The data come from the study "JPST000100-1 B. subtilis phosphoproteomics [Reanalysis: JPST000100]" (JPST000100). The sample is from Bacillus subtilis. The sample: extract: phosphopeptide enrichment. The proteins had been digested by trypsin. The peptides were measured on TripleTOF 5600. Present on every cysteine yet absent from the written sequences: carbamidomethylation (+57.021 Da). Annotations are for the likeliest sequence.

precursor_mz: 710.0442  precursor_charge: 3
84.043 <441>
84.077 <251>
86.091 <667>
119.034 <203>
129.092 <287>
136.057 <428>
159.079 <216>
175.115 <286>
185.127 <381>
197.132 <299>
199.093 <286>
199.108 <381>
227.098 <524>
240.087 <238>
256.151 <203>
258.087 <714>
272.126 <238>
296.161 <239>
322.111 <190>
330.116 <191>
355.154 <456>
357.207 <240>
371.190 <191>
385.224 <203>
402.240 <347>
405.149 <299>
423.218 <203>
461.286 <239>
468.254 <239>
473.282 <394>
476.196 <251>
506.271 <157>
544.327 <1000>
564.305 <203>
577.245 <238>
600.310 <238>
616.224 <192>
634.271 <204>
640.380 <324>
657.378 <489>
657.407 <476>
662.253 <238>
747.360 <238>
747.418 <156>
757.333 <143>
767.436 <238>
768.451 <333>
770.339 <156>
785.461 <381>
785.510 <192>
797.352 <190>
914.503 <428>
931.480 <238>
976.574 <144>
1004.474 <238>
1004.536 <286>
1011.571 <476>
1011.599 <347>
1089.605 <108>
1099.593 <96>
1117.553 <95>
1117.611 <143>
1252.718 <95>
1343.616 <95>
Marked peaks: 402.240 (y3 +LNR); 473.282 (y4 +A); 544.327 (y5 +A); 657.407 (y6 +L); 785.461 (y7 +Q); 914.503 (y8 +E); 1011.571 (y9 +P); 600.310 (b5); 1004.474 (b9); 1117.553 (b10 +L); 385.224 (y3-NH3); 640.380 (y6-NH3); 768.451 (y7-NH3); 371.190 (internal EQL); 476.196 (internal PCFA); 84.043 (immonium E-H2O)
Match: KITPCFAGELPEQLAALNR
Match confidence: 0.99
Formula: C94H154N26O28S | Error: -1.8 ppm | Protein: Alpha-galactosidase (melA, O34645) | Protein's organism: Bacillus subtilis | Order not shown by the fragments: K1-C5, F6-E9, L17-R19